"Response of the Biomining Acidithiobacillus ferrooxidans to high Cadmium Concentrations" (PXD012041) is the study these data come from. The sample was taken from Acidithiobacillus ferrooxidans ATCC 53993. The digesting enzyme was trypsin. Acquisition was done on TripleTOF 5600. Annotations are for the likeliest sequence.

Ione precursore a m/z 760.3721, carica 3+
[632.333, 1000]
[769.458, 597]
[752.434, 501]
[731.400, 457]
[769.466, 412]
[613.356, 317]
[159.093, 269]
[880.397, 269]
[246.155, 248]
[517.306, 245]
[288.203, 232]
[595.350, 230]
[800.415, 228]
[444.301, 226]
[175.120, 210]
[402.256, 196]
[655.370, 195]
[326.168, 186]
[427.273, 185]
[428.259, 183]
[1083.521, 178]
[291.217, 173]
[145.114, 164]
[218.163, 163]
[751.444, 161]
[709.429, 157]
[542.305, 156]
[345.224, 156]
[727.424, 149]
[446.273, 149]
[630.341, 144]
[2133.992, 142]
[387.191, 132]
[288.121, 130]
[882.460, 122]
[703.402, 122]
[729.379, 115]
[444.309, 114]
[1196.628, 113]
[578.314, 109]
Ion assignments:
y1 +R	175.120
y3 +LR	444.301
y6 +PLD	769.466
b1 +[iTRAQ4plex]-T	246.155
b2 +V	345.224
b3 +T	446.273
b4 +A	517.306
b5 +D	632.333
b6 +V	731.400
b7 +C[Methylthio]	880.397
y3-NH3	427.273
y4-NH3	542.305
y6-H2O	751.444
y6-NH3	752.434
y9-NH3	1083.521
y10-NH3	1196.628
b3-H2O	428.259
a1	218.163
a6	703.402
int(DPL)	326.168
int(PLDLR)	595.350
W immonium	159.093
Top candidate: [iTRAQ4plex]-TVTADVC[Methylthio]WLSEDPLDLRR (prob. 99%)
Share of listed intensity explained: 63%
Measured neutral mass: 2278.094 Da
Order not fixed by the main ion series: W8-D12, P13-D15, L16-R17